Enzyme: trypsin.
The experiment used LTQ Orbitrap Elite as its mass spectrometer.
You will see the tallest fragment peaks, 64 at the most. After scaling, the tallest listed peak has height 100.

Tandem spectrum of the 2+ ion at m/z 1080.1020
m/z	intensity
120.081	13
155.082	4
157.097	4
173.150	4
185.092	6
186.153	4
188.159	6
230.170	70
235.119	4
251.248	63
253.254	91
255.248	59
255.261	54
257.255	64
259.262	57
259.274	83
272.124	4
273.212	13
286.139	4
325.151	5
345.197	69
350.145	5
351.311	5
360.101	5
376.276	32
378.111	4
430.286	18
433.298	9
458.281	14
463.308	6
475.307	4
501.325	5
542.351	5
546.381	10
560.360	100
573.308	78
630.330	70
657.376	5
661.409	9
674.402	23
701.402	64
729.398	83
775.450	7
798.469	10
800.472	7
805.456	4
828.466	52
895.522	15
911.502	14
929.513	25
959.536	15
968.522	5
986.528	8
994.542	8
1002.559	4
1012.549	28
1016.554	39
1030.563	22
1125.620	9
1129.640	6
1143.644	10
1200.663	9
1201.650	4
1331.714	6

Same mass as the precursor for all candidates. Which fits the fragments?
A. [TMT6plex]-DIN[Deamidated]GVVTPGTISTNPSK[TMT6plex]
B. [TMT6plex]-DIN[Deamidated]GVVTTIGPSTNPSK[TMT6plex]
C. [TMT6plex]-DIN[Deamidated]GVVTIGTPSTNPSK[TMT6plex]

[TMT6plex]-DIN[Deamidated]GVVTTIGPSTNPSK[TMT6plex] (B).

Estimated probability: 0.99
Ions assigned:
- 155.082: int GP
- 157.097: int GV
- 185.092: int PS
- 230.170: cleaved tag
- 272.124: int N[Deamidated]GV
- 286.139: int IN[Deamidated]G
- 345.197: b1
- 376.276: y1
- 430.286: a2
- 458.281: b2
- 463.308: y2
- 542.351: y3-H2O
- 560.360: y3
- 573.308: b3
- 630.330: b4
- 657.376: y4-NH3
- 674.402: y4
- 701.402: a5
- 729.398: b5
- 775.450: y5
- 800.472: a6
- 828.466: b6
- 911.502: b7-H2O
- 929.513: b7
- 959.536: y7
- 1002.559: a8
- 1012.549: b8-H2O
- 1016.554: y8
- 1030.563: b8
- 1129.640: y9
- 1143.644: b9
- 1200.663: b10